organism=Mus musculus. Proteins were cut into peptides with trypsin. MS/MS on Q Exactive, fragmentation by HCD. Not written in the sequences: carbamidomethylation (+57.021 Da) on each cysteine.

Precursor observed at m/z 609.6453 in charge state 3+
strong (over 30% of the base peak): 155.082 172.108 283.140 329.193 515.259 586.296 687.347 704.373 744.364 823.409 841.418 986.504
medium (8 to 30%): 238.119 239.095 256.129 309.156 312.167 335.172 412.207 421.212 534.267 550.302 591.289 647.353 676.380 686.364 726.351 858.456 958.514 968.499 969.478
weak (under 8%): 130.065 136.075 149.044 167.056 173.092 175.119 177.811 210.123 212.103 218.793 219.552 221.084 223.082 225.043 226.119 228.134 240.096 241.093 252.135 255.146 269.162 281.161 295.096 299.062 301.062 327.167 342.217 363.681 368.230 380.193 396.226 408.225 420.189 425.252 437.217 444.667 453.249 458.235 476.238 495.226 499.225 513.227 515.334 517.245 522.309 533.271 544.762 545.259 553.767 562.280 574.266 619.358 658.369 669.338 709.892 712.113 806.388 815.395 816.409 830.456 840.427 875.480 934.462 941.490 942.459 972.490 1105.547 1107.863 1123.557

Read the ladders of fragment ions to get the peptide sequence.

The precursor, m/z 609.6453 with charge state 3+, has neutral mass 1825.914 Da.

In the y series, reading runs from the C-terminus and begins at water plus a proton (19.018):
y1 175.119: +156.101 = R
y3 329.193: +154.074 = perhaps G + P (order unknown)
y4 458.235: +129.042 = E
y5 515.259: +57.024 = G
y6 586.296: +71.037 = A
y7 687.347: +101.051 = T
y8 744.364: +57.017 = G
y9 841.418: +97.054 = P
y10 969.478: +128.060 = Q
y12 1123.557: +154.079 = perhaps G + P (order unknown)
Step from the final y ion to the whole peptide (MH+): 703.36 = a gap (residues unknown)

b ladder, starting at 1.007 for a proton, read from the N-terminus:
b2 155.082: +154.075 = perhaps G + P (order unknown)
b3 252.135: +97.053 = P
b4 309.156: +57.021 = G
b6 534.267: +225.111 = perhaps P + Q (order unknown)
b7 591.289: +57.022 = G
b8 704.373: +113.084 = L/I
b10 858.456: +154.083 = perhaps G + P (order unknown)
b11 986.504: +128.048 = Q

Partial sequence: <gap 154.075>PG<gap 225.111>GL<gap 154.083>QPGTAGE<gap 154.074>R. Each L may be isoleucine.

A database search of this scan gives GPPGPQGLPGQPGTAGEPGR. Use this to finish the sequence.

GP accounts for the 154.075 gap (calc. 154.074).
PQ accounts for the 225.111 gap (calc. 225.111).
PG accounts for the 154.083 gap (calc. 154.074).
PG accounts for the 154.074 gap (calc. 154.074).
The peptide's calculated mass is 1825.907 Da.

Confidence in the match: confident, 99%
Assignments:
841.418  y9+
704.373  b8+
515.259  y5+
283.140  internal-GPQ
329.193  y3+
744.364  y8+
687.347  y7+
586.296  y6+
986.504  b11+
823.409  y9-H2O+
155.082  b2+
412.207  y9-H2O++
421.212  y9++
686.364  b8-H2O+
534.267  b6+
591.289  b7+
256.129  internal-PGT
969.478  y10+
858.456  b10+
312.167  y3-NH3+
309.156  b4+
238.119  internal-PGT-H2O
726.351  y8-H2O+
968.499  b11-H2O+
550.302  internal-PGPQGL
676.380  a8+
335.172  y7-H2O++
958.514  a11+
363.681  y8-H2O++
562.280  y12++
175.119  y1+
458.235  y4+
1105.547  y12-H2O+
437.217  internal-PGPQG
396.226  internal-PQGL
669.338  y7-H2O+
517.245  b6-NH3+
281.161  a4+
574.266  b7-NH3+
252.135  b3+
476.238  y10-H2O++
380.193  internal-PGPQ
226.119  internal-PQ
553.767  y12-NH3++
830.456  a10+
173.092  internal-TA
1123.557  y12+
327.167  internal-PGTA